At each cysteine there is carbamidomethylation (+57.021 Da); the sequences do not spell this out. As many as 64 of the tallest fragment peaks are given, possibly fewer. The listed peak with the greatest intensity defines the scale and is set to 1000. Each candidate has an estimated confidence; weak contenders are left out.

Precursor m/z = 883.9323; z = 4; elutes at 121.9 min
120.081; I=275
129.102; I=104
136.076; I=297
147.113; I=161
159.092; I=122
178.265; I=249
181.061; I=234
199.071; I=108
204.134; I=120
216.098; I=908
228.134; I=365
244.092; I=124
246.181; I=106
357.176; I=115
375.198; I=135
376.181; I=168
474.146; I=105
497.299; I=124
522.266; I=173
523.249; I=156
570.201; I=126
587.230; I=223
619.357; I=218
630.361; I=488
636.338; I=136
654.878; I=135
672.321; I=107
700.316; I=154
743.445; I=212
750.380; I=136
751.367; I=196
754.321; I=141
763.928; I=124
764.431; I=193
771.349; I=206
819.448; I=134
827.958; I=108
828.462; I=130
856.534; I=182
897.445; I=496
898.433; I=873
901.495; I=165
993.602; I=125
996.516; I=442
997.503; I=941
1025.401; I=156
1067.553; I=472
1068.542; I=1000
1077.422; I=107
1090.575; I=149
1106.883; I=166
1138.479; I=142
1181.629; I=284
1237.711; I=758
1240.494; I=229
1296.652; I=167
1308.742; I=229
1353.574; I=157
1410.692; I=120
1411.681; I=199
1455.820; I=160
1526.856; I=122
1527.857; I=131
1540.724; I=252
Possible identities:
  SQMTYEEHAYIYNTFQAFAPFHLLPTWVK | 0.99
Modified residues: none | Molecular formula: C169H234N38O44S | Calculated mass: 3531.6962 Da | Precursor error: +1.1 ppm | Share of listed intensity explained: 41% | Bond coverage: 16 of 28 | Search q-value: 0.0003 | Neutral mass: 3531.700 Da | Residues the ladder does not order: S1-Q2, M3-A9, Y12-T14, P20-F21, P25-W27
Matched peaks: y1 at 147.113 | y2 at 246.181 | y5 at 630.361 | y6 at 743.445 | y7 at 856.534 | y8 at 993.602 | y8++ at 497.299 | y10 at 1237.711 | y10++ at 619.357 | y11 at 1308.742 | y11++ at 654.878 | y12 at 1455.820 | y13 at 1526.856 | y13++ at 763.928 | y14++ at 827.958 | y15++ at 901.495 | y18++ at 1090.575 | b2 at 216.098 | b9 at 1077.422 | b10 at 1240.494 | b11 at 1353.574 | y1-H2O at 129.102 | b2-NH3 at 199.071 | imm(F) at 120.081 | imm(Y) at 136.076 | imm(W) at 159.092 | y13++ isotope at 764.431 | y14++ isotope at 828.462 | y13 isotope at 1527.857

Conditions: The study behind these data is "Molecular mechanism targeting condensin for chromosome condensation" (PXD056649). The sample was prepared from Saccharomyces cerevisiae. Protease used: trypsin. Acquisition was done on Orbitrap Fusion Lumos.